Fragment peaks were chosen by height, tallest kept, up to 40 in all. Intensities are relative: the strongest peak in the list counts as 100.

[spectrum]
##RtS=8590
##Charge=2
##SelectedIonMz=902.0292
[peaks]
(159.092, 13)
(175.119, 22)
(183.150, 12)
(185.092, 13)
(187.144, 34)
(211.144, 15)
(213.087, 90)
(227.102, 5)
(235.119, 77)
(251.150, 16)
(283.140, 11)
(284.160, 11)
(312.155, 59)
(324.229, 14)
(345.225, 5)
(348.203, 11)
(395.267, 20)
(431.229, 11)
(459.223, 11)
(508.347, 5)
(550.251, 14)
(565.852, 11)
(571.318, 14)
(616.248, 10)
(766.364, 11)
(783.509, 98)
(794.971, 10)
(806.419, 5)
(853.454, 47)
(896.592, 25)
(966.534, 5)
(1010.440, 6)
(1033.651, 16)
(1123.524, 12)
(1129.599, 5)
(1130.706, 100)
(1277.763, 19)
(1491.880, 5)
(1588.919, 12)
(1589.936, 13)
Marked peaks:
mz,ion
175.119,y(1) +R
783.509,y(7)
896.592,y(8) +L
1033.651,y(9) +H
1130.706,y(10) +P
565.852,y(10)(2+)
1277.763,y(11) +F
1491.880,y(13) +DV
1588.919,y(14) +P
794.971,y(14)(2+)
187.144,a(2)
312.155,PDV internal
324.229,LPL internal
348.203,PHL internal
395.267,PLIA internal
459.223,PDVF internal
508.347,PLIAI internal
1589.936,y(14) 13C
Suggested sequence: TIPDVFPHLPLIAITR 99%
PTMs: none | Chemical formula: C86H139N21O21 | Theoretical neutral mass: 1802.0454 Da | Mass error: -0.9 ppm | Intensity explained: 54% | Backbone bonds with an ion: 8 of 15

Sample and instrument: Sample origin: Homo sapiens. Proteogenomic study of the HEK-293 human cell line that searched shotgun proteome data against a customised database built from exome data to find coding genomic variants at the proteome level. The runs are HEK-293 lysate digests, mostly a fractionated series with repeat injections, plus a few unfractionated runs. Sample conditions: strain: HEK-293; material: cells. Ions fragmented via HCD.